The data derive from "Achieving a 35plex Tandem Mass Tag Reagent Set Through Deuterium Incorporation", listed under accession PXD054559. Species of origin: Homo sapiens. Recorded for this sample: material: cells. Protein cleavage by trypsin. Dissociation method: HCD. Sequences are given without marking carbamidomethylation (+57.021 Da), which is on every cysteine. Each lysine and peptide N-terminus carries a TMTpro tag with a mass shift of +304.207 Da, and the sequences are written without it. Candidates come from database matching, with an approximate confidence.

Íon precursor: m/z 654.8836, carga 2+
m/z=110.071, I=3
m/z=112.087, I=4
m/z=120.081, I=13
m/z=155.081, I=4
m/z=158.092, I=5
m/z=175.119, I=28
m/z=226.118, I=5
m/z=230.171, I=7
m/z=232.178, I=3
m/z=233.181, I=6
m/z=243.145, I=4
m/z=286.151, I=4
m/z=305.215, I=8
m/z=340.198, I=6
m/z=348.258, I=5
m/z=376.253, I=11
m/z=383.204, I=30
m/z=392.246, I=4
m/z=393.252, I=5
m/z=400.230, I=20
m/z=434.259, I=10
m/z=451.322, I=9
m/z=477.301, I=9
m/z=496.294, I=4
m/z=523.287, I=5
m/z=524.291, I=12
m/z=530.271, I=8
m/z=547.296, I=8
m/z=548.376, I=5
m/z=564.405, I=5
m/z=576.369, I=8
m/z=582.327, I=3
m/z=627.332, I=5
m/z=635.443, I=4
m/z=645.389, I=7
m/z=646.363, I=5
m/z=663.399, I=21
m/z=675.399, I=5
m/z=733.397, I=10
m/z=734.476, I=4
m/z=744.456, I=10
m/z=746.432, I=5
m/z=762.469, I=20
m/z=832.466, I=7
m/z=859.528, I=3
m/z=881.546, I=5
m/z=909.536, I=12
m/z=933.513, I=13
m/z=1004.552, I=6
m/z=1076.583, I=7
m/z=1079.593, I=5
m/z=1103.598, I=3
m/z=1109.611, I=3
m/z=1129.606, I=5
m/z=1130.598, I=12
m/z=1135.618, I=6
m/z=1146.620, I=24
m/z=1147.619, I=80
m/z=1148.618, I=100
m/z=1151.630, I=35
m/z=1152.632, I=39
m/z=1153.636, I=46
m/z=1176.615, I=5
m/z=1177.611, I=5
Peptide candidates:
  ATVSVFPGAR (0.99)
Calculated mass: 1307.7522 Da; Backbone bonds with an ion: 7 of 9; Protein: Histone-arginine methyltransferase CARM1 (CARM1, Q86X55); Position in protein: 27-36; Protein's organism: Homo sapiens; Precursor neutral mass: 1307.753 Da; Specificity: one end was not made by the enzyme; Residues the ladder does not order: P7-A9
Fragment annotation: 175.119 = y1 +R, 400.230 = y4 +PGA, 547.296 = y5 +F, 646.363 = y6 +V, 733.397 = y7 +S, 832.466 = y8 +V, 933.513 = y9 +T, 376.253 = b1 +A, 477.301 = b2 +T, 576.369 = b3 +V, 663.399 = b4 +S, 762.469 = b5 +V, 909.536 = b6 +F, 158.092 = y1-NH3, 286.151 = y3-NH3, 383.204 = y4-NH3, 530.271 = y5-NH3, 645.389 = b4-H2O, 744.456 = b5-H2O, 348.258 = a1, 548.376 = a3, 734.476 = a5, 881.546 = a6, 226.118 = internal PGA, 112.087 = R-NH3 immonium, 120.081 = F immonium, 305.215 = whole tag